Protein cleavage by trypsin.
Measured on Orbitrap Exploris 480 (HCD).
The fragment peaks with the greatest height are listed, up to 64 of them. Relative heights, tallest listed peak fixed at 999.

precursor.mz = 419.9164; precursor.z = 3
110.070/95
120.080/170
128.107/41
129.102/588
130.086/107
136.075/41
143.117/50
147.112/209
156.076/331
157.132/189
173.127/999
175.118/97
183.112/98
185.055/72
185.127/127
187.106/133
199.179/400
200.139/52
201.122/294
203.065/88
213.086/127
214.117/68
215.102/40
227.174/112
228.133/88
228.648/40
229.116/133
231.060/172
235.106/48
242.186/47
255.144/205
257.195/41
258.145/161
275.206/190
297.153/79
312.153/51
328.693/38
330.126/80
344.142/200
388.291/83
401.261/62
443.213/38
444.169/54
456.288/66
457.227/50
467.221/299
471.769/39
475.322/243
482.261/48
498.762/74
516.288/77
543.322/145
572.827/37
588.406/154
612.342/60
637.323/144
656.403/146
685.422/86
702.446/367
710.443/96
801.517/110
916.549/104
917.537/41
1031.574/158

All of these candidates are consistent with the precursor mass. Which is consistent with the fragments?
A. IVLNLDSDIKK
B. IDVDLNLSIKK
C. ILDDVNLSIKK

The answer is ILDDVNLSIKK, option C. Matched b and y ions stand at 4 for A, 9 for B and 14 for C.

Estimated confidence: secure, 99%
Fragment assignments:
129.102: y1-H2O
130.086: y1-NH3
147.112: y1
199.179: a2
227.174: b2
257.195: y2-H2O
275.206: y2
330.126: DDV internal
344.142: LDD internal
388.291: y3
401.261: y7^2
443.213: LDDV internal
444.169: DDVN internal
457.227: b4
475.322: y4
516.288: y9^2
572.827: y10^2
588.406: y5
685.422: y6-NH3
702.446: y6
801.517: y7
916.549: y8
1031.574: y9